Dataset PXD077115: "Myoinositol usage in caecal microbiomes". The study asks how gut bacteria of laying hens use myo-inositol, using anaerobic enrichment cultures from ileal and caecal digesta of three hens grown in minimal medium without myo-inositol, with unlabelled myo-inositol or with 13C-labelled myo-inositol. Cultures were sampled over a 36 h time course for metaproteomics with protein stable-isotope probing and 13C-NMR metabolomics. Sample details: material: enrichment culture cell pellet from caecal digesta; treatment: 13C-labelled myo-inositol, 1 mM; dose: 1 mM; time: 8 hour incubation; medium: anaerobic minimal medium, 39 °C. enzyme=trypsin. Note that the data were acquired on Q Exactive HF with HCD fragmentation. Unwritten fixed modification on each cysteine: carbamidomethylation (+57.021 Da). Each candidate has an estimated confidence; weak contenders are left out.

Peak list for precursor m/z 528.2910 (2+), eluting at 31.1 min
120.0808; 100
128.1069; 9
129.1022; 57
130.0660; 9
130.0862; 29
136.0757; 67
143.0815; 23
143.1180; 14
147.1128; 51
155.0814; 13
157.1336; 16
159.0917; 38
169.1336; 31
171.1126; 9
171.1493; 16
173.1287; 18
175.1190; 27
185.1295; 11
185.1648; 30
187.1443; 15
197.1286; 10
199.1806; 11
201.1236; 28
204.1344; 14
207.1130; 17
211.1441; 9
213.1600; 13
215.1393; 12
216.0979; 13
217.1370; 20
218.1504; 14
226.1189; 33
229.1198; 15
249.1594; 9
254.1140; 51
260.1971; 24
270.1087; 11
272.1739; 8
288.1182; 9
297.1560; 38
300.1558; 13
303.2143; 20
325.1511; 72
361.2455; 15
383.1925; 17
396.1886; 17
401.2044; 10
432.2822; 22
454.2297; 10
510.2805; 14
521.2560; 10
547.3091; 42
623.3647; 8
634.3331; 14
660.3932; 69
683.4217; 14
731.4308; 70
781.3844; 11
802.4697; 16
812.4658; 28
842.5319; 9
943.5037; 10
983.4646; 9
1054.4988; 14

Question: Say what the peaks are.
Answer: {"129.10": "y1-18", "130.09": "y1-17", "147.11": "y1", "155.08": "a2", "226.12": "a3", "254.11": "b3", "260.20": "y2", "270.11": "internal-DAT-18", "288.12": "internal-DAT", "297.16": "a4", "300.16": "internal-ALD", "325.15": "b4", "361.25": "y3", "396.19": "b5", "401.20": "internal-LDAT", "432.28": "y4", "547.31": "y5", "660.39": "y6", "731.43": "y7", "802.47": "y8"}

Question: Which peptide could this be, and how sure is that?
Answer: (-17.03)-QAAAALDATLK - 0.99

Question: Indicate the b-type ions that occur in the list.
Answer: b3, b4 and b5.

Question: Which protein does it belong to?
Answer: Alkaline phosphatase (ALPI, A0A8V0Z2E4), residues 35 to 45.